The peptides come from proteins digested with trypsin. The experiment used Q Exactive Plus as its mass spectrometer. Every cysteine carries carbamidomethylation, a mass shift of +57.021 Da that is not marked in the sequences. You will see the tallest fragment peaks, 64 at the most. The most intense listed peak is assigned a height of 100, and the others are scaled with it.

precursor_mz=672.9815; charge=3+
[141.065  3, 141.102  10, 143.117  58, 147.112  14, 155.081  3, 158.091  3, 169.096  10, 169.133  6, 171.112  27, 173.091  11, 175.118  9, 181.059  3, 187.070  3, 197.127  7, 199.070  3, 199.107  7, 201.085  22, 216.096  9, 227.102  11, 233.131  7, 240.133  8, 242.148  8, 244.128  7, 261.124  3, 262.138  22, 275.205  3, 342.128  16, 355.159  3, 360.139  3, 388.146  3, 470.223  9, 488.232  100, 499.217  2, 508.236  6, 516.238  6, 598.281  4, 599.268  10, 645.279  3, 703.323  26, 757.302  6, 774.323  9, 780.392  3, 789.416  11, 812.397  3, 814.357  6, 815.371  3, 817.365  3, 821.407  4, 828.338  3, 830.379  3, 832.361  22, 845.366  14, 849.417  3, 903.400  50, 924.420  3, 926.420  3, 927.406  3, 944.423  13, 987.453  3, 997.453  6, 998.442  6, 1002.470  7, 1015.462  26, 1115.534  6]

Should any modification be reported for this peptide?
Modifications to report: none.

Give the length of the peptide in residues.
It contains 19 residues.

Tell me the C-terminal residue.
K, that is, lysine.

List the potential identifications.
1. GIAEEKDSNAVAESQPEDK: confident, 99%

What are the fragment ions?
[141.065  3 [?], 141.102  10 [?], 143.117  58 [a(2)], 147.112  14 [y(1)], 155.081  3 [?], 158.091  3 [?], 169.096  10 [?], 169.133  6 [?], 171.112  27 [b(2)], 173.091  11 [int. AE-CO], 175.118  9 [?], 181.059  3 [?], 187.070  3 [?], 197.127  7 [?], 199.070  3 [?], 199.107  7 [int. PE-CO], 201.085  22 [int. AE], 216.096  9 [int. SQ], 227.102  11 [int. PE], 233.131  7 [?], 240.133  8 [?], 242.148  8 [b(3)], 244.128  7 [y(2)-H2O], 261.124  3 [?], 262.138  22 [y(2)], 275.205  3 [?], 342.128  16 [int. PED], 355.159  3 [int. QPE], 360.139  3 [?], 388.146  3 [int. DSNA], 470.223  9 [y(4)-H2O], 488.232  100 [y(4)], 499.217  2 [?], 508.236  6 [b(10)²⁺], 516.238  6 [?], 598.281  4 [y(5)-H2O], 599.268  10 [y(5)-NH3], 645.279  3 [?], 703.323  26 [y(6)], 757.302  6 [?], 774.323  9 [?], 780.392  3 [?], 789.416  11 [?], 812.397  3 [?], 814.357  6 [y(7)-H2O], 815.371  3 [?], 817.365  3 [?], 821.407  4 [?], 828.338  3 [?], 830.379  3 [b(8)], 832.361  22 [y(7)], 845.366  14 [?], 849.417  3 [?], 903.400  50 [y(8)], 924.420  3 [?], 926.420  3 [b(9)-H2O], 927.406  3 [b(9)-NH3], 944.423  13 [b(9)], 987.453  3 [?], 997.453  6 [b(10)-H2O], 998.442  6 [b(10)-NH3], 1002.470  7 [y(9)], 1015.462  26 [b(10)], 1115.534  6 [?]]